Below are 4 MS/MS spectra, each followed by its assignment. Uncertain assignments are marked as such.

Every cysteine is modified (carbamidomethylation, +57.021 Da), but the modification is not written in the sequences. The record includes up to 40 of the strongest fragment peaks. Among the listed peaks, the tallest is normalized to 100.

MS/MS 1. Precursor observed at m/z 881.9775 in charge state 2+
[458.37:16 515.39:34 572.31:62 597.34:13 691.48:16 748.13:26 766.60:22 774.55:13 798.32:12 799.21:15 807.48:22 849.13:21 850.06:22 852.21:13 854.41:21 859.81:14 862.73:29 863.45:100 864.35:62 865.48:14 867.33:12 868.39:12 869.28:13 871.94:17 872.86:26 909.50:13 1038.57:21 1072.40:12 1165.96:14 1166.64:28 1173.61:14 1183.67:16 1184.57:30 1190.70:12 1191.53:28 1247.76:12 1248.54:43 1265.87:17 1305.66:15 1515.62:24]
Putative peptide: unknown

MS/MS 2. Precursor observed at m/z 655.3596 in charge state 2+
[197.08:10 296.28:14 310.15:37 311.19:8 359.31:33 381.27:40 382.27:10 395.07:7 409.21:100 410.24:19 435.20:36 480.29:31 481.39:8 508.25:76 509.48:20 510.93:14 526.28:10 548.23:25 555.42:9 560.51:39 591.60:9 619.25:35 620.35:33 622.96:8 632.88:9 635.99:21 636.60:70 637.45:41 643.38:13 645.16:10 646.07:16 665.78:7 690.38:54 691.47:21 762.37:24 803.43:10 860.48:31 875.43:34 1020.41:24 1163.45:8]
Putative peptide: no reliable match

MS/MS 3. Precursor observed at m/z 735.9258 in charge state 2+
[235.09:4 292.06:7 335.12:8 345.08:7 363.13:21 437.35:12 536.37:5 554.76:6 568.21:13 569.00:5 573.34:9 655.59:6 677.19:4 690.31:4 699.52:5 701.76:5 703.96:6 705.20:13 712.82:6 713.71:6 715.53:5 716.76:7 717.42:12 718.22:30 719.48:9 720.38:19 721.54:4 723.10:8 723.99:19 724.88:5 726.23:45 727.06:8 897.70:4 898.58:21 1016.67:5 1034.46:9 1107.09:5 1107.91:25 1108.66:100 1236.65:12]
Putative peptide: unknown

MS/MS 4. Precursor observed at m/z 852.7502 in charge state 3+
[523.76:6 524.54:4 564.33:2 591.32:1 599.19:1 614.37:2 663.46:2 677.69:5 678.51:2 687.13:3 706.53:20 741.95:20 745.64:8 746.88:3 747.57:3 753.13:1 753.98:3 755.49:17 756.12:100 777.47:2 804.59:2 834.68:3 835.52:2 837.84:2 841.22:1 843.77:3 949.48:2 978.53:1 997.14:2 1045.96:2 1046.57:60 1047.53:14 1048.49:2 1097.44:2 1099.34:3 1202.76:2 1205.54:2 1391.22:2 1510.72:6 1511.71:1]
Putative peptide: unknown

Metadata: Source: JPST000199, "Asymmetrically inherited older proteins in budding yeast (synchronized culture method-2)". Species: Saccharomyces cerevisiae. The study seeks yeast proteins whose older copies are preferentially retained by mother cells at division, which may contribute to replicative aging. Virgin G1 cells were grown through one synchronized cycle while newly synthesized proteins were labelled with stable-isotope amino acids; mother and daughter cells were then separated and their proteomes analysed in three datasets, each fractionated. Virgin G1 cells cell-surface biotinylated, one synchronized cycle with stable-isotope amino acid labelling of new proteins; mothers and daughters separated; proteins fractionated (24 fractions) and analysed by LC-MS/MS on LTQ Orbitrap. Digestion of the proteins employed trypsin. Spectrometer: LTQ Orbitrap. Fragment masses are of low resolution, good to about 0.5 m/z.